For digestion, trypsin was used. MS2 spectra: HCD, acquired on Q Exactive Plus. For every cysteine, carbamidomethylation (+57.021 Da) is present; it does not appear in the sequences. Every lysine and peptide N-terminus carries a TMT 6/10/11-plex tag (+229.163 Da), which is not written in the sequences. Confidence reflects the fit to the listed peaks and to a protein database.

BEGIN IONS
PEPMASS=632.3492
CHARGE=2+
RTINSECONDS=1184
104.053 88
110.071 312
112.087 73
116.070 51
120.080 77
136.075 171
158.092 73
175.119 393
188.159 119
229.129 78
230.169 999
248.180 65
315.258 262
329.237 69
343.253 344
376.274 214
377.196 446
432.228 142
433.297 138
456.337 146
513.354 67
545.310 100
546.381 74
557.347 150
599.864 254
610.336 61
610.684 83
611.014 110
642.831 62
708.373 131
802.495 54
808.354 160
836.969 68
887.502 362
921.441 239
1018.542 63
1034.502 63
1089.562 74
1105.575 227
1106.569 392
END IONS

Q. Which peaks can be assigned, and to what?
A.
175.119,y1
377.196,y3
808.354,y8
921.441,y9
343.253,b1
456.337,b2
513.354,b3
887.502,b7
1018.542,b8
158.092,y1-NH3
229.129,y2-NH3
315.258,a1
104.053,imm. M
112.087,imm. R-NH3
230.169,intact tag

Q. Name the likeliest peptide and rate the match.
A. ILGTTGDMAR, 99%

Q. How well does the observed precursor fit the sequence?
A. The calculated m/z equals 632.3501; accordingly, the error equals -1.4 ppm.

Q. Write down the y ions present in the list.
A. y1, y3, y8 and y9.

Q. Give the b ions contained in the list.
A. b1, b2, b3, b7 and b8.

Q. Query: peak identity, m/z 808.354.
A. m/z 808.354 is y8: the last 8 residues (GTTGDMAR), charge 1+.